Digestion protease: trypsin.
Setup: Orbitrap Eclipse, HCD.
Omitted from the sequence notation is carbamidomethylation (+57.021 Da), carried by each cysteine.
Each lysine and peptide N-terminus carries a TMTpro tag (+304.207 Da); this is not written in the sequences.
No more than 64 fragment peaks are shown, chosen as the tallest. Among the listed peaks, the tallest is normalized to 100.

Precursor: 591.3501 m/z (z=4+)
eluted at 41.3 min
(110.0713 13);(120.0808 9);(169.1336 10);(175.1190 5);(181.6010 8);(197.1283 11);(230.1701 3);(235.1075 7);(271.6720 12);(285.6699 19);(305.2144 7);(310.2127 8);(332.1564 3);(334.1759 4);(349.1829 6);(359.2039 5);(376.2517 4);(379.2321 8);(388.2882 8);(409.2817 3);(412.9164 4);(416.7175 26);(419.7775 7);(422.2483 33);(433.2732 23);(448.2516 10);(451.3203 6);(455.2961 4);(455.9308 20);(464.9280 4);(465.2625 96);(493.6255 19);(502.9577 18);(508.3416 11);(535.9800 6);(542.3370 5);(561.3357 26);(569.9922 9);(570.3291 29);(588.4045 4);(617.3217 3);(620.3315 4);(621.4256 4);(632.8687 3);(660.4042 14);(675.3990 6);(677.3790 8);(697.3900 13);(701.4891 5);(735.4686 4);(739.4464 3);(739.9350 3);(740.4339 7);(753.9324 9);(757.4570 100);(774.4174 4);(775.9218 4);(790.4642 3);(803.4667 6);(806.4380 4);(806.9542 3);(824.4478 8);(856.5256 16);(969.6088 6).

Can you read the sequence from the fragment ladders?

The neutral mass calculated from the precursor m/z 591.3501 and charge 4+ is 2361.371 Da.

y ions: C-terminus first, starting mass water plus a proton (19.018):
y1 175.1190: +156.1012 = R
y3 349.1829: +174.0639 = tentatively S + S
y4 448.2516: +99.0687 = V
y5 561.3357: +113.0841 = L/I
y6 660.4042: +99.0685 = V
y7 757.4570: +97.0528 = P
y8 856.5256: +99.0686 = V
y9 969.6088: +113.0832 = L/I
Intact peptide (MH+) less the final y ion: 1392.77 = a stretch of undetermined residues

Start at 1.007 (a proton) and follow the b series from the N-terminus:
b1 376.2517: +375.2444 = A with the terminal +304.21
b2 433.2732: +57.0215 = G
b3 570.3291: +137.0559 = H

Between the cleavages of b 570.3291 and y 969.6088, by the precursor mass: 823.45 = a stretch of undetermined residues

Together the steps give AGH(823.45 Da)LVPVLV(174.0639 Da)R, with each open stretch written as its mass. L is written for L/I.

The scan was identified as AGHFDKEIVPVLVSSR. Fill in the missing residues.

FDK[TMTpro]E accounts for the 823.45 gap (calc. 823.440).
SS accounts for the 174.0639 gap (calc. 174.064).
The peptide's calculated mass is 2361.367 Da.

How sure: 0.99
Fragment matches: 175.12 = y1 | 349.18 = y3 | 448.25 = y4 | 561.34 = y5 | 660.40 = y6 | 757.46 = y7 | 379.23 = y7++ | 856.53 = y8 | 969.61 = y9 | 376.25 = b1 | 433.27 = b2 | 570.33 = b3 | 285.67 = b3++ | 359.20 = b4++ | 416.72 = b5++ | 632.87 = b6++ | 422.25 = b6+++ | 697.39 = b7++ | 465.26 = b7+++ | 753.93 = b8++ | 502.96 = b8+++ | 803.47 = b9++ | 535.98 = b9+++ | 332.16 = y3-NH3 | 739.45 = y7-H2O | 740.43 = y7-NH3 | 542.34 = a3 | 169.13 = int VP-CO | 197.13 = int VP | 310.21 = int IVP | 409.28 = int IVPV | 677.38 = int DKE | 790.46 = int DKEI | 824.45 = int FDKE | 110.07 = imm. H | 120.08 = imm. F | 305.21 = tag ion